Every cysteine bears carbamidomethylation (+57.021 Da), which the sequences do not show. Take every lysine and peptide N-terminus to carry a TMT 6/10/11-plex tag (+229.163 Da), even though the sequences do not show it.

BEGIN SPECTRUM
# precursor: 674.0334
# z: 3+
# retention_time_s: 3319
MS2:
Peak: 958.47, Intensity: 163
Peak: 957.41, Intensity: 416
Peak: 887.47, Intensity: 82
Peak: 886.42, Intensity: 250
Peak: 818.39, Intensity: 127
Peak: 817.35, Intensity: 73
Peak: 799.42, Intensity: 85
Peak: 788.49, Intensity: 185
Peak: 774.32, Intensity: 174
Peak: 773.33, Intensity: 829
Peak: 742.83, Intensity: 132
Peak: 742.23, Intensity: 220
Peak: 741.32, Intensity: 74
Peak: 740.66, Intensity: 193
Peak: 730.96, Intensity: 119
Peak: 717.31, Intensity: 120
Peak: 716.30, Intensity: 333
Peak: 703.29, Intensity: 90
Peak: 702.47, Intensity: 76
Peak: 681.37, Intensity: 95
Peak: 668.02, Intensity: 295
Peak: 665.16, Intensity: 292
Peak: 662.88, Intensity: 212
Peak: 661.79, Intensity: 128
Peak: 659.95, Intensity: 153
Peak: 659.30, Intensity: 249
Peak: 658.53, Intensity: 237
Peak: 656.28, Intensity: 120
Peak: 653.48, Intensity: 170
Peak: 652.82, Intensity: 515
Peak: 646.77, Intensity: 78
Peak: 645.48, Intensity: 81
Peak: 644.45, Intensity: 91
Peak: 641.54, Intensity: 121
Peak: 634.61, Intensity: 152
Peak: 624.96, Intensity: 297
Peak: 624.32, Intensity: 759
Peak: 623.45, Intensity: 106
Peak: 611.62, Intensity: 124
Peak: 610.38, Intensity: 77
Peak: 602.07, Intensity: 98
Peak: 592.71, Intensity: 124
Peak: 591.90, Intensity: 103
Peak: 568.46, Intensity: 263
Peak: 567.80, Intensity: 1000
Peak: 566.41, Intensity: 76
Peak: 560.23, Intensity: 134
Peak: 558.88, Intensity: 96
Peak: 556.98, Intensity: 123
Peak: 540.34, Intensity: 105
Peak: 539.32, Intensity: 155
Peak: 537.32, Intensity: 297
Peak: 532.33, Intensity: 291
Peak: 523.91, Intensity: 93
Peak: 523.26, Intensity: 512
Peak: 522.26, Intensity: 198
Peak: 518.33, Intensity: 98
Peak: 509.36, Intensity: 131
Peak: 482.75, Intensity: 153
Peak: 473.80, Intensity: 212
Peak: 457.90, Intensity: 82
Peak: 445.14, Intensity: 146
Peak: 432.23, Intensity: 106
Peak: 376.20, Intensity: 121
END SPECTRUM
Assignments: y4 (445.14) | y5 +D (560.23) | y6 +V (659.30) | y7 +G (716.30) | y8 +G (773.33) | y9 +I (886.42) | y10 +A (957.41) | b3 +AVH (537.32) | b7 2+ (432.23) | b8 2+ +T (482.75) | b9 2+ +V (532.33) | b10 2+ +A (567.80) | b11 2+ +I (624.32) | b12 2+ +G (652.82) | b13 2+ +G (681.37) | b14 2+ +V (730.96) | b15 2+ +D (788.49) | b16 2+ +G (817.35) | b9-H2O 2+ (523.26) | y7 iso1 (717.31) | y8 iso1 (774.32) | y9 iso1 (887.47) | y10 iso1 (958.47)
Putative peptide: AVHPGGDTVAIGGVDGNVR
How sure: 99%
Other candidates: none in contention
Modified residues: only the fixed ones; Calculated monoisotopic mass: 2019.0700 Da; Mass error: +4.1 ppm; Neutral mass: 2019.078 Da; Order taken from the database: A1-H3, P4-D7, N17-R19

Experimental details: Origin (species): Homo sapiens. Brain capillaries lysed in DDM buffer, sonicated, reduced/alkylated, TCA-precipitated, LysC/trypsin digested, TMT 10-plex labelled, pooled, high-pH reversed-phase fractionated into 8 fractions; LC-MS2/MS3 on Orbitrap Fusion. Proteins were proteolysed with trypsin. Acquisition details: instrument Orbitrap Fusion, fragmentation CID. Fragment m/z values are accurate only to about 0.5.